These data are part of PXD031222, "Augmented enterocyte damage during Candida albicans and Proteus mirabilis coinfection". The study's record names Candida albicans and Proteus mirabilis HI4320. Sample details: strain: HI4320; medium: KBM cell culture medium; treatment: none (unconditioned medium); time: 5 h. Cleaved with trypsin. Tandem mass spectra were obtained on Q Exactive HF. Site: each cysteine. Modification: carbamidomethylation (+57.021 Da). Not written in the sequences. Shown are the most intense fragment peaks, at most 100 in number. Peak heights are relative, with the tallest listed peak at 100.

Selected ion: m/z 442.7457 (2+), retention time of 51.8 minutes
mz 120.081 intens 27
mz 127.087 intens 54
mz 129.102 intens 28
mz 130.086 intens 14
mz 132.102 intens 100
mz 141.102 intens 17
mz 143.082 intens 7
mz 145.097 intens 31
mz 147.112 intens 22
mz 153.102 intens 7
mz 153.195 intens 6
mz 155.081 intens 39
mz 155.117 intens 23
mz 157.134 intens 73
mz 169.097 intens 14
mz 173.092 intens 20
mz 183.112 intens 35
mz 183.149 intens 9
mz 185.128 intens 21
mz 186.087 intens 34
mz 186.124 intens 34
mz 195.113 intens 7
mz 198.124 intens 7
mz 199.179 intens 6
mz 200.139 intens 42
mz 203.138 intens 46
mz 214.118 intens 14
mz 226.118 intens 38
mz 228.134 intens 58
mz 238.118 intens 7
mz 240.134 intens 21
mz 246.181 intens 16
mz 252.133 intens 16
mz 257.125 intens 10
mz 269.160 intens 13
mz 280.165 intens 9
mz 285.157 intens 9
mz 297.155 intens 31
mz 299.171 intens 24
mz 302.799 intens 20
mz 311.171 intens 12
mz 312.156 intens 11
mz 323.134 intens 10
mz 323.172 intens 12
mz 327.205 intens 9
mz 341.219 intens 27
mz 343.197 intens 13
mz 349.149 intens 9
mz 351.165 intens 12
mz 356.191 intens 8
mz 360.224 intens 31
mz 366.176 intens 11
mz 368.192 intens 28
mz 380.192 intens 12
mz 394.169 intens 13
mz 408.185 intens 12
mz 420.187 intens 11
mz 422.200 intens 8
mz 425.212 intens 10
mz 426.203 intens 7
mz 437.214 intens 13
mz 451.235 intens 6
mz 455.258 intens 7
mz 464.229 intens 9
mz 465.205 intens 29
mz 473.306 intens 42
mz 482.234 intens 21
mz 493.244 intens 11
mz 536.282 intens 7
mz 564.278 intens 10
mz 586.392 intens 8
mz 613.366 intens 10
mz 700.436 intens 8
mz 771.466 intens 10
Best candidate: GPAAANVTAL
Certainty: very strong
Competing matches: none
Modifications: none
Monoisotopic mass: 883.4763 Da
Share of listed intensity explained: 35%
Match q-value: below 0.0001
Protein's organism: Proteus mirabilis
Assignments: 127.09 is a2, 132.10 is y1, 155.08 is b2, 198.12 is a3, 203.14 is y2, 214.12 is int AAA, 226.12 is b3, 240.13 is int PAA, 257.13 is int AAN, 269.16 is a4, 285.16 is int ANV, 297.16 is b4, 311.17 is int PAAA, 356.19 is int AANV, 368.19 is b5, 425.21 is int PAAAN, 464.23 is b6-H2O, 465.21 is b6-NH3, 482.23 is b6, 564.28 is b7-NH3
Likely co-fragmented peptide: LANILNVK (2+), giving 147.11 is y1, 185.13 is b2, 246.18 is y2, 299.17 is b3, 360.22 is y3, 473.31 is y4, 586.39 is y5, 700.44 is y6